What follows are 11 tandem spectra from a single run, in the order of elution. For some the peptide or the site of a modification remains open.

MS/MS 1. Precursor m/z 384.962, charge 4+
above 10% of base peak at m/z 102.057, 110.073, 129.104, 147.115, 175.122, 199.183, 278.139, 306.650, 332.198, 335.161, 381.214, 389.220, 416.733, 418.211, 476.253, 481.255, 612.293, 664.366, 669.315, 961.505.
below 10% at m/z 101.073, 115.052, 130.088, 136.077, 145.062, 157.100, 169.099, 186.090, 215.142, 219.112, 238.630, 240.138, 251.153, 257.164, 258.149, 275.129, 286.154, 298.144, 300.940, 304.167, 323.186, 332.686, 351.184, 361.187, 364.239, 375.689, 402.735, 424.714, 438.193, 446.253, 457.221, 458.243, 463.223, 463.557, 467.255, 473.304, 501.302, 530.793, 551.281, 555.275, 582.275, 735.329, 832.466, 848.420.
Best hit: ILHHYPAEVSGGQK isolated at M+1 - very strong, 99%
Elemental formula: C69H106N20O20
Peak annotations:
147.115 → y1 +K
332.198 → y3 +GQ
389.220 → y4 +G
476.253 → y5 +S
238.630 → y5++
364.239 → b3 +ILH
501.302 → b4 +H
251.153 → b4++
664.366 → b5 +Y
332.686 → b5++
381.214 → b6++ +P
832.466 → b7 +A
416.733 → b7++
961.505 → b8 +E
481.255 → b8++
530.793 → b9++ +V
129.104 → y1-H2O
130.088 → y1-NH3
257.164 → y2-H2O
258.149 → y2-NH3
458.243 → y5-H2O
199.183 → a2
473.304 → a4
115.052 → internal GG
145.062 → internal SG
169.099 → internal PA
186.090 → internal GQ
275.129 → internal HH
298.144 → internal PAE
438.193 → internal HHY
551.281 → internal LHHY
101.073 → Imm-Q
102.057 → Imm-E
110.073 → Imm-H
136.077 → Imm-Y

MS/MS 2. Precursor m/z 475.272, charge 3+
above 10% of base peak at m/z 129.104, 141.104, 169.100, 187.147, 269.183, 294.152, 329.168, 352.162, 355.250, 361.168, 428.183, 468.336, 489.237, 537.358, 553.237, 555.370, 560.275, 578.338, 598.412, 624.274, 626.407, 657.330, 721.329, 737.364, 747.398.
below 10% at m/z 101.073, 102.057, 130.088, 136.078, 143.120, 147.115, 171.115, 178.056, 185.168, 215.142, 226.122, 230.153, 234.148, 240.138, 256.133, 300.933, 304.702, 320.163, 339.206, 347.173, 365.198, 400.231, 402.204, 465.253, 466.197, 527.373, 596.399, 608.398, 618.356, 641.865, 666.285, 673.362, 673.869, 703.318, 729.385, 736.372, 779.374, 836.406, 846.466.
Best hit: none found

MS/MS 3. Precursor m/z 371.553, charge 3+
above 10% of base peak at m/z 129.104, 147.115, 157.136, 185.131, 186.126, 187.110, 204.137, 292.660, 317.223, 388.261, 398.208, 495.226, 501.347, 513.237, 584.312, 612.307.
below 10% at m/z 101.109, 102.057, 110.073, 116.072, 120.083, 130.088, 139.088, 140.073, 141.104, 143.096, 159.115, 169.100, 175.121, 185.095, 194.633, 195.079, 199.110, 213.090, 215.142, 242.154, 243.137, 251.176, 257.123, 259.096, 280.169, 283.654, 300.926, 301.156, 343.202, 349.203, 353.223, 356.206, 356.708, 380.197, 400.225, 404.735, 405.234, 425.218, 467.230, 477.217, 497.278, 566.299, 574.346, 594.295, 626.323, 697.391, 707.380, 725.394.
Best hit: (-18.01)-ETGKDVIAIGK - moderate, 75%
Peak annotations:
147.115 → y1 +K
204.137 → y2 +G
317.223 → y3 +I
159.115 → y3++
388.261 → y4 +A
194.633 → y4++
501.347 → y5 +I
251.176 → y5++
213.090 → b2 +(-18.01)-ET
398.208 → b4 +GK
513.237 → b5 +D
257.123 → b5++
612.307 → b6 +V
725.394 → b7 +I
129.104 → y1-H2O
130.088 → y1-NH3
186.126 → y2-H2O
187.110 → y2-NH3
195.079 → b2-H2O
380.197 → b4-H2O
495.226 → b5-H2O
594.295 → b6-H2O
707.380 → b7-H2O
185.095 → a2
584.312 → a6
157.136 → internal IA-CO
185.131 → internal IA
242.154 → internal AIG
301.156 → internal GKD
343.202 → internal KDV
400.225 → internal GKDV
101.109 → Imm-K
102.057 → Imm-E

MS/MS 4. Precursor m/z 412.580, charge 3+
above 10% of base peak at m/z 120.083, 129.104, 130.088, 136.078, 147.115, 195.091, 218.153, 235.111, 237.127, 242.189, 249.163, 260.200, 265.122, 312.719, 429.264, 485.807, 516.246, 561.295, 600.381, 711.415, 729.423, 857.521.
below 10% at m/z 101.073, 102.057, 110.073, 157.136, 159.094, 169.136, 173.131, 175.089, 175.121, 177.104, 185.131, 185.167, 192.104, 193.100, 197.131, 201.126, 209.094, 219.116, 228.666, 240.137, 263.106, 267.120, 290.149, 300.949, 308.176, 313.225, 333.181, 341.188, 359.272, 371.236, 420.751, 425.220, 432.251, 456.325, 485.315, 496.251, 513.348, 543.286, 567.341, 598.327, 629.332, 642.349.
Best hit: TYLKESGPVIK isolated at M+1 - very strong, 99%
Elemental formula: C57H95N13O17
Peak annotations:
147.115 → y1 +K
260.200 → y2 +I
359.272 → y3 +V
456.325 → y4 +P
228.666 → y4++
513.348 → y5 +G
600.381 → y6 +S
729.423 → y7 +E
857.521 → y8 +K
429.264 → y8++
485.807 → y9++ +L
567.341 → y10++ +Y
265.122 → b2 +TY
129.104 → y1-H2O
130.088 → y1-NH3
242.189 → y2-H2O
711.415 → y7-H2O
420.751 → y8-NH3++
237.127 → a2
169.136 → internal PV-CO
197.131 → internal PV
341.188 → internal SGPV
371.236 → internal LKE
102.057 → Imm-E
136.078 → Imm-Y

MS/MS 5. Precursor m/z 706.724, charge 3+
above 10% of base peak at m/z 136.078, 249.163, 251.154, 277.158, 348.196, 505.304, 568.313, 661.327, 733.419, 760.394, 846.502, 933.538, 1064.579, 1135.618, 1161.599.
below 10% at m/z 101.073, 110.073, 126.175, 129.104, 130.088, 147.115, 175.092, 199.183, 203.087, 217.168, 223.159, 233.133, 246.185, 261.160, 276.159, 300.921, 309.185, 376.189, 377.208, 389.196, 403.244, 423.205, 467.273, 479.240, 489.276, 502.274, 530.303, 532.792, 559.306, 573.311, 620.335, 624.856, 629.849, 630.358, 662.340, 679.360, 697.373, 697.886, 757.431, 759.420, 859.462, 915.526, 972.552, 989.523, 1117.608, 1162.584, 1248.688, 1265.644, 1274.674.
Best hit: ASQTQKIPYQLVVGDNEVK isolated at M+1 - strong, 90%
Elemental formula: C93H153N25O31
Peak annotations:
147.115 → y1 +K
246.185 → y2 +V
489.276 → y4 +NE
661.327 → y6 +GD
760.394 → y7 +V
859.462 → y8 +V
972.552 → y9 +L
757.431 → b7
573.311 → b10++ +PYQ
629.849 → b11++ +L
129.104 → y1-H2O
130.088 → y1-NH3
101.073 → Imm-Q
136.078 → Imm-Y

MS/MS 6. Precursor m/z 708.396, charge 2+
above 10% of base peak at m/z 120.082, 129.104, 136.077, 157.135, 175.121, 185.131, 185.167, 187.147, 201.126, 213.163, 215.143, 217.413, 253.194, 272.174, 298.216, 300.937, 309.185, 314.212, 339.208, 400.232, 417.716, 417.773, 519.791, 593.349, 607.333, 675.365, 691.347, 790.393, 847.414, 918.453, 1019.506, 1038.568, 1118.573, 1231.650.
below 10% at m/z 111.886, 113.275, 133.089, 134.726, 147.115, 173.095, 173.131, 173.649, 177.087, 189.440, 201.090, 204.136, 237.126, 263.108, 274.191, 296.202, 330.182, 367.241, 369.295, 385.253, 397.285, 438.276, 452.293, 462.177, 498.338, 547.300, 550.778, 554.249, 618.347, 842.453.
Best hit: AIIVTAGN(+0.98)GAFQPR - very strong, 99%
Elemental formula: C63H102N18O19
Peak annotations:
175.121 → y1 +R
272.174 → y2 +P
400.232 → y3 +Q
547.300 → y4 +F
618.347 → y5 +A
675.365 → y6 +G
790.393 → y7 +N(+0.98)
847.414 → y8 +G
918.453 → y9 +A
1019.506 → y10 +T
1118.573 → y11 +V
1231.650 → y12 +I
185.131 → b2 +AI
298.216 → b3 +I
397.285 → b4 +V
498.338 → b5 +T
550.778 → y11-H2O++
607.333 → y12-H2O++
157.135 → a2
173.095 → internal TA
173.131 → internal VT-CO
185.167 → internal IV-CO
201.126 → internal VT
213.163 → internal IV
296.202 → internal IVT-H2O
314.212 → internal IVT
120.082 → Imm-F

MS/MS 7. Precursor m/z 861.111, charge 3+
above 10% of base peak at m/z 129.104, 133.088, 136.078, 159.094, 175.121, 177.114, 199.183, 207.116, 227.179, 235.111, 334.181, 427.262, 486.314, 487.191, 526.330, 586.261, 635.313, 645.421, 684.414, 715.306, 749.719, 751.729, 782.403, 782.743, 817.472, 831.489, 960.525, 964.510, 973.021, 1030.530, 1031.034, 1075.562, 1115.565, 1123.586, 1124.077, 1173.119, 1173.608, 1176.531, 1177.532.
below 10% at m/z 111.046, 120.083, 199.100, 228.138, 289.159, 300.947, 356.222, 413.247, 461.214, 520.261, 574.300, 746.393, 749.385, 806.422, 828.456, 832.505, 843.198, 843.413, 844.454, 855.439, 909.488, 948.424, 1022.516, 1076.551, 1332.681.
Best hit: YAVWDQNELKEKDEFPTPLTR isolated at M+2 - strong, 90%
Elemental formula: C117H175N29O37
Peak annotations:
175.121 → y1 +R
486.314 → y4 +PLT
684.414 → y6 +PT
831.489 → y7 +F
960.525 → y8 +E
1075.562 → y9 +D
1332.681 → y11 +EK
973.021 → y16++
1030.530 → y17++ +D
1123.586 → y18++ +W
749.385 → y18+++
1173.119 → y19++ +V
782.403 → y19+++
235.111 → b2 +YA
334.181 → b3 +V
520.261 → b4 +W
964.510 → y16-NH3++
207.116 → a2
413.247 → internal TPLT
120.083 → Imm-F
136.078 → Imm-Y
159.094 → Imm-W
749.719 → y18+++ iso1
782.743 → y19+++ iso1
1031.034 → y17++ iso1

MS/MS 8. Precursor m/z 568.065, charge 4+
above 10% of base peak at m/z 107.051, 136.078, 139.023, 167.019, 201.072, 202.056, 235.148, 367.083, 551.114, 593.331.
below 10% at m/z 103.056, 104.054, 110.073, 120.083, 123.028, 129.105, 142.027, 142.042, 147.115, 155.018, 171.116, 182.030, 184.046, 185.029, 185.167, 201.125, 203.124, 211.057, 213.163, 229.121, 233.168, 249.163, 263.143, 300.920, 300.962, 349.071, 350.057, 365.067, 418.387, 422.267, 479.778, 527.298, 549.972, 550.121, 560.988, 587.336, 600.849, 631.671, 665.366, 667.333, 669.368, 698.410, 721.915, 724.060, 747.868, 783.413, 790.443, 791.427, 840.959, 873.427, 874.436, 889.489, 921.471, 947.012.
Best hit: VYIDPTHLELEDRVVSINR isolated at M+1 - very strong, 99%
Elemental formula: C100H162N28O32
Peak annotations:
422.267 → y7++
479.778 → y8++ +D
600.849 → y10++ +LE
665.366 → y11++ +E
721.915 → y12++ +L
790.443 → y13++ +H
527.298 → y13+++
840.959 → y14++ +T
560.988 → y14+++
889.489 → y15++ +P
593.331 → y15+++
947.012 → y16++ +D
631.671 → y16+++
669.368 → y17+++ +I
263.143 → b2 +VY
921.471 → b8-H2O
235.148 → a2
110.073 → Imm-H
136.078 → Imm-Y

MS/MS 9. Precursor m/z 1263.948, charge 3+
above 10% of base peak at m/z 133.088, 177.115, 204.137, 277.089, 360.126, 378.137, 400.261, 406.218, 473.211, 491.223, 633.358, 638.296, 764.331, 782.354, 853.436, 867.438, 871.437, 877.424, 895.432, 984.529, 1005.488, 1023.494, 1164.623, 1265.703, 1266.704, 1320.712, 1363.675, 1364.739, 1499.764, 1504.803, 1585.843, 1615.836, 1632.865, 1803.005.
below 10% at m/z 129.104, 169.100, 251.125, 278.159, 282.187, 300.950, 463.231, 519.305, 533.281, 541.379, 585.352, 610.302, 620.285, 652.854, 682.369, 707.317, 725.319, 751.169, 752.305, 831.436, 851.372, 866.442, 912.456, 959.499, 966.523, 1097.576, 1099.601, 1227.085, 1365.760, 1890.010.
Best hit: MFDSAEAVIEDSYAAGKM(+15.99)DEFVVPAIIGNDGQPVGK isolated at M+3 - strong, 90%
Elemental formula: C166H256N40O57S2
Peak annotations:
204.137 → y2 +GK
400.261 → y4 +PV
585.352 → y6 +GQ
871.437 → y9 +GND
984.529 → y10 +I
1265.703 → y13 +PAI
633.358 → y13++
752.305 → b7
851.372 → b8 +V
129.104 → y1-H2O
682.369 → y7-H2O
853.436 → y9-H2O
966.523 → y10-H2O
251.125 → a2
1266.704 → y13 iso1

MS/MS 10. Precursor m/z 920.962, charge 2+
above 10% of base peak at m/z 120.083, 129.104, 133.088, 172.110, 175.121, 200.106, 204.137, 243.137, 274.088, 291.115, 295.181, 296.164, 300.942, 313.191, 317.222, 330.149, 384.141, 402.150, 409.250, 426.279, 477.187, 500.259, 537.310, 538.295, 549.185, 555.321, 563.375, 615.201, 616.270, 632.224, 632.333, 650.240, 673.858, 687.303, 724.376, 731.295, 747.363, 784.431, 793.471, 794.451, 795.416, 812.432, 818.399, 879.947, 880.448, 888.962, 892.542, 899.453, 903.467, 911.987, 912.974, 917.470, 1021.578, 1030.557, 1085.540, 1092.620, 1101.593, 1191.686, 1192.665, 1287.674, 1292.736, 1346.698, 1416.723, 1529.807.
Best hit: (+27.99)-MNQM(+15.99)TVAEVTEFLKR - strong, 85%
Elemental formula: C78H129N21O26S2
Peak annotations:
175.121 → y1 +R
563.375 → y4 +FLK
793.471 → y6 +TE
892.542 → y7 +V
1021.578 → y8 +E
1092.620 → y9 +A
1191.686 → y10 +V
1292.736 → y11 +T
784.431 → y13++ +QM(+15.99)
274.088 → b2 +(+27.99)-MN
402.150 → b3 +Q
549.185 → b4 +M(+15.99)
650.240 → b5 +T
538.295 → y9-NH3++
384.141 → b3-H2O
632.224 → b5-H2O
731.295 → b6-H2O
888.962 → prec-CH4SO++
120.083 → Imm-F

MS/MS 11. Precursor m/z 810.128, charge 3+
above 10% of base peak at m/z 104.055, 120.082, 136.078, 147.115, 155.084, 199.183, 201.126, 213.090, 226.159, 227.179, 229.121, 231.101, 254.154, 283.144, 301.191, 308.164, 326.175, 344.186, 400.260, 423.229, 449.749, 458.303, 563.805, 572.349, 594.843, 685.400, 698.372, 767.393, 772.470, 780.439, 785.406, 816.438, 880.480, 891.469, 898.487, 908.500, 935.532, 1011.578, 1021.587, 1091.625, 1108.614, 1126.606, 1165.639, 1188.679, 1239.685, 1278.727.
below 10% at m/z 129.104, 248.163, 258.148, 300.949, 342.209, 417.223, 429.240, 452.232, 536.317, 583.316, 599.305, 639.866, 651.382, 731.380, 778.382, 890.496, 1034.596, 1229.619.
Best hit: INHSFVSIIDLPGVYSLNPLTK isolated at M+1 - very strong, 99%
Elemental formula: C113H179N27O32
Peak annotations:
147.115 → y1 +K
248.163 → y2 +T
458.303 → y4 +PL
572.349 → y5 +N
772.470 → y7 +SL
935.532 → y8 +Y
1034.596 → y9 +V
1091.625 → y10 +G
1188.679 → y11 +P
594.843 → y11++
651.382 → y12++ +L
452.232 → b4
599.305 → b5 +F
698.372 → b6 +V
785.406 → b7 +S
898.487 → b8 +I
449.749 → b8++
1011.578 → b9 +I
1126.606 → b10 +D
563.805 → b10++
1239.685 → b11 +L
129.104 → y1-H2O
767.393 → b7-H2O
880.480 → b8-H2O
155.084 → internal PG
199.183 → internal II-CO
201.126 → internal SI
227.179 → internal II
229.121 → internal ID
254.154 → internal PGV
326.175 → internal DLP
342.209 → internal IID
429.240 → internal SIID
120.082 → Imm-F
136.078 → Imm-Y

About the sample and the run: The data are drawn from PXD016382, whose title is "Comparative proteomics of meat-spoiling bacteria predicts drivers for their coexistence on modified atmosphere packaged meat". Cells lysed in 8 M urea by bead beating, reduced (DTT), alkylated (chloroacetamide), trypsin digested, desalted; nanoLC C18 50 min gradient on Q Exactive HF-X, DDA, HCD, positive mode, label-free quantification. Sample conditions: material: bacterial cells; medium: meat simulation medium; time: exponential growth phase. Enzyme: trypsin. Fragmentation by HCD; spectra measured on Q Exactive HF-X.